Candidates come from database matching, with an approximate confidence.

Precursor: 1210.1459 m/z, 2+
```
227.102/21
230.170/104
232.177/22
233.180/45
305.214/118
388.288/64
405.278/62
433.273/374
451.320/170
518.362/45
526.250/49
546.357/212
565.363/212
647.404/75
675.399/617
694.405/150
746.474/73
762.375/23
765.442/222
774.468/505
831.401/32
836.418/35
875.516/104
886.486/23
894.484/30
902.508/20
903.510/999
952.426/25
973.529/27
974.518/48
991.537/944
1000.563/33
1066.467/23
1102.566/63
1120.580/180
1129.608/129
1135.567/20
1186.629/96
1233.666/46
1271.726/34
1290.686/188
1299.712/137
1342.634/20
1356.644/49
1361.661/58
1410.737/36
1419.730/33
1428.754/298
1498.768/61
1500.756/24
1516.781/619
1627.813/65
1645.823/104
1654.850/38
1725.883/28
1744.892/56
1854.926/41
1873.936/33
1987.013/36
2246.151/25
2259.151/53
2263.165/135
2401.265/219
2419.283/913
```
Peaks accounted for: 451.320 (y(1)); 565.363 (y(2)); 694.405 (y(3)); 765.442 (y(4)); 894.484 (y(5)); 991.537 (y(6)); 1120.580 (y(7)); 1233.666 (y(8)); 1290.686 (y(9)); 1419.730 (y(10)); 1516.781 (y(11)); 1645.823 (y(12)); 1744.892 (y(13)); 1873.936 (y(14)); 1987.013 (y(15)); 433.273 (b(1)); 546.357 (b(2)); 675.399 (b(3)); 774.468 (b(4)); 903.510 (b(5)); 1000.563 (b(6)); 1129.608 (b(7)); 1186.629 (b(8)); 1299.712 (b(9)); 1428.754 (b(10)); 1654.850 (b(12)); 1725.883 (b(13)); 1854.926 (b(14)); 973.529 (y(6)-H2O); 974.518 (y(6)-NH3); 1102.566 (y(7)-H2O); 1498.768 (y(11)-H2O); 1627.813 (y(12)-H2O); 886.486 (b(5)-NH3); 1410.737 (b(10)-H2O); 405.278 (a(1)); 518.362 (a(2)); 647.404 (a(3)); 746.474 (a(4)); 875.516 (a(5)); 2419.283 (p); 227.102 (EP internal); 526.250 (PEGLE internal); 305.214 (tag ion)
Candidates:
#1 (tmtpro)-QLEVEPEGLEPEAENK(tmtpro): confident, 99%
Mods: a TMTpro tag on the N-terminus and a TMTpro tag on K16
Elemental formula: C93[13C]14H173N21[15N]4O37
Error: -0.1 ppm
Backbone bonds with an ion: 15 of 15
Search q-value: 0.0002
Protein match: Lon protease homolog, mitochondrial (Lonp1, Q924S5)
Protein positions: 207-222
Protein's organism: Rattus norvegicus
Observed mass: 2418.277 Da

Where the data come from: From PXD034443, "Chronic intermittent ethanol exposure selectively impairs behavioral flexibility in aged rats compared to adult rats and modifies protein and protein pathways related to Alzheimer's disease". Taxon: Rattus norvegicus. Sample details: material: hippocampus; time: young adult (8 weeks old at start); tmt mix: ethanol gavage and water gavage rats; fraction: 8. The proteins underwent trypsin digestion. Data were collected on Q Exactive HF.